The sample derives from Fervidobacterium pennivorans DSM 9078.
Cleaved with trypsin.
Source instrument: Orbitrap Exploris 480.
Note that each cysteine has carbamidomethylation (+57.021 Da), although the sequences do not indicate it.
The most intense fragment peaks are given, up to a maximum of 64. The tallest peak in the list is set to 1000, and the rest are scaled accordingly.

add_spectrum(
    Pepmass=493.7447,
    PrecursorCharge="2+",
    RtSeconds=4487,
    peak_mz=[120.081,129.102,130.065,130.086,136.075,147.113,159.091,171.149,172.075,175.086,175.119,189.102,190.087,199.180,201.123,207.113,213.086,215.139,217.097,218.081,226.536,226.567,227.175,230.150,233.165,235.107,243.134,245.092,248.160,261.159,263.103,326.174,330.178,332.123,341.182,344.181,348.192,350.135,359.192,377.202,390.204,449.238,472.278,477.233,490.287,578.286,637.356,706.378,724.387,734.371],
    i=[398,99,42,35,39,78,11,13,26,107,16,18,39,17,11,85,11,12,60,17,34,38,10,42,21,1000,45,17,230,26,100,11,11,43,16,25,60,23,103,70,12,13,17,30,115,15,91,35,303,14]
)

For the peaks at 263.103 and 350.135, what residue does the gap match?
Taking the difference yields 87.032, in agreement with serine (S), residue mass 87.032.

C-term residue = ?
Residue: lysine (K).

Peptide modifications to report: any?
No, nothing to report.

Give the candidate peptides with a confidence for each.
DFSFLETK
Match confidence: high, 99%
Other candidates: none in contention

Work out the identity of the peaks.
- imm(F), 120.081
- y1-H2O, 129.102
- y1-NH3, 130.086
- y1, 147.113
- int(LE-CO), 215.139
- y2-H2O, 230.150
- int(FL-CO), 233.165
- a2, 235.107
- int(LE), 243.134
- b2-H2O, 245.092
- y2, 248.160
- int(FL), 261.159
- b2, 263.103
- int(SFL-H2O), 330.178
- b3-H2O, 332.123
- int(LET), 344.181
- int(SFL), 348.192
- b3, 350.135
- y3-H2O, 359.192
- y3, 377.202
- int(FLE), 390.204
- y4-H2O, 472.278
- int(SFLE), 477.233
- y4, 490.287
- y5, 637.356
- y6-H2O, 706.378
- y6, 724.387